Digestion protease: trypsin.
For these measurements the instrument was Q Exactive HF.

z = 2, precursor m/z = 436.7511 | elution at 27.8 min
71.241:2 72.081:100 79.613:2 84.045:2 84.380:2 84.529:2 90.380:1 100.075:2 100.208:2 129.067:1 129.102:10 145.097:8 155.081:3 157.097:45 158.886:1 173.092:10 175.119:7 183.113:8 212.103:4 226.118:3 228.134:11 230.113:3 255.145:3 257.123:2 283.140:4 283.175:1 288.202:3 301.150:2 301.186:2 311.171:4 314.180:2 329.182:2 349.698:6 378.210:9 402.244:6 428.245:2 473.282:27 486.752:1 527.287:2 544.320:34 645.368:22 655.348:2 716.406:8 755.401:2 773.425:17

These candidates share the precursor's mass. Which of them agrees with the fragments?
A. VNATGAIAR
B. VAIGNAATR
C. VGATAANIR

C: VGATAANIR.

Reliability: confident
Ions assigned: 72.081 (imm V); 129.067 (int GA); 129.102 (a2); 145.097 (int AT-CO); 155.081 (int AT-H2O); 157.097 (b2); 173.092 (int AT); 175.119 (y1); 212.103 (int GAT-H2O); 228.134 (b3); 230.113 (int GAT); 257.123 (int AAN); 288.202 (y2); 301.150 (int GATA); 301.186 (a4); 311.171 (b4-H2O); 314.180 (y6-H2O++); 329.182 (b4); 349.698 (y7-H2O++); 378.210 (y8-H2O++); 402.244 (y3); 473.282 (y4); 527.287 (y5-NH3); 544.320 (y5); 645.368 (y6); 716.406 (y7); 773.425 (y8)